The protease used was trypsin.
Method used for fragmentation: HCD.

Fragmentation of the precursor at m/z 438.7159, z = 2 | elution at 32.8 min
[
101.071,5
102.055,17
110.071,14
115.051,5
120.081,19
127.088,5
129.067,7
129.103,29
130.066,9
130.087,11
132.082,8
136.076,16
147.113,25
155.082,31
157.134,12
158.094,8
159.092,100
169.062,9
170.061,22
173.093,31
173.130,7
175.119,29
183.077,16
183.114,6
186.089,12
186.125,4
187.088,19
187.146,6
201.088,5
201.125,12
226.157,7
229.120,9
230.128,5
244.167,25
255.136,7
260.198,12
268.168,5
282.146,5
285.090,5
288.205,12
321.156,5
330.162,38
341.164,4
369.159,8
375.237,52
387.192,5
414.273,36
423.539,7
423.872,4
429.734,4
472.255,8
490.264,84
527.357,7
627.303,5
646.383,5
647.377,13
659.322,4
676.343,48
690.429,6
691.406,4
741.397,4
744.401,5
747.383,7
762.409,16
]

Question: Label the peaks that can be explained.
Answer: 175.119 = y1; 288.205 = y2; 375.237 = y3; 490.264 = y4; 676.343 = y5; 747.383 = y6; 201.088 = b2; 158.094 = y1-NH3; 472.255 = y4-H2O; 659.322 = y5-NH3; 330.162 = y5-NH3 2+; 183.077 = b2-H2O; 369.159 = b3-H2O; 102.055 = a1; 173.093 = a2; 173.130 = int. SI-CO; 183.114 = int. SI-H2O; 201.125 = int. SI; 159.092 = Imm-W

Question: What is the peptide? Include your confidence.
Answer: EAWDSIR
Reliability: 0.99
Other contenders: nothing close